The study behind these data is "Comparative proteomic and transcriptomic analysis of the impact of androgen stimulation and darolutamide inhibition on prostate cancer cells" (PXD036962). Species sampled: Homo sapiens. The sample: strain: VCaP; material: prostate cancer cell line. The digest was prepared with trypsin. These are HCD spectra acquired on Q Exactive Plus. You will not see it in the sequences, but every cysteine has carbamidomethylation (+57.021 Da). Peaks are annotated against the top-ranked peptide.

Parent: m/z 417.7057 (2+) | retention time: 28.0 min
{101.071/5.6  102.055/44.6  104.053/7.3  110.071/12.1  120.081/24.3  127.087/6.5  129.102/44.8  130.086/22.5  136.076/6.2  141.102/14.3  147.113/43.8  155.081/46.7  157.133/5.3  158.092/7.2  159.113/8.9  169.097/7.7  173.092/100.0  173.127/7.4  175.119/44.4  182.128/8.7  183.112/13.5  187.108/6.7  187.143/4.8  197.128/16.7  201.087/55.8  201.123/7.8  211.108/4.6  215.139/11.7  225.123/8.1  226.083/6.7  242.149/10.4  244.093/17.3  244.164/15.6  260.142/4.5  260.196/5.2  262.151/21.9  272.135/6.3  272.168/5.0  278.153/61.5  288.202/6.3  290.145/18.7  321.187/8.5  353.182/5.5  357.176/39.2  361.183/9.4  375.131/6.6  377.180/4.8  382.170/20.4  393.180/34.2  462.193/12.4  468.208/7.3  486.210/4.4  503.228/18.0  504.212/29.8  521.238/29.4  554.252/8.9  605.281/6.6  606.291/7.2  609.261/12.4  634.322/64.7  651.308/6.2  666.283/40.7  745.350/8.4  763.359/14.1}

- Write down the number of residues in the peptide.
  It has 7 residues.

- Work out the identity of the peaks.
  y(1) = 147.113; y(2) = 278.153; y(3) = 393.180; y(4) = 521.238; y(5) = 634.322; y(6) = 763.359; b(2) = 201.087; y(1)-H2O = 129.102; y(1)-NH3 = 130.086; y(2)-H2O = 260.142; y(4)-H2O = 503.228; y(4)-NH3 = 504.212; y(6)-H2O = 745.350; a(2) = 173.092; int(IQ) = 242.149; int(QD) = 244.093; int(IQD) = 357.176; int(QDM) = 375.131; Q immonium = 101.071; E immonium = 102.055; M immonium = 104.053

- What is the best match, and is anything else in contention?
  AEIQDMK, near certain

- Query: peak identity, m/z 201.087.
  For m/z 201.087, the assignment is b(2): the first 2 residues (AE), charge 1+.

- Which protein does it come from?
  Guided entry of tail-anchored proteins factor 1 (GET1, O00258), residues 51 to 57.

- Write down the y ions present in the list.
  y1, y2, y3, y4, y5 and y6.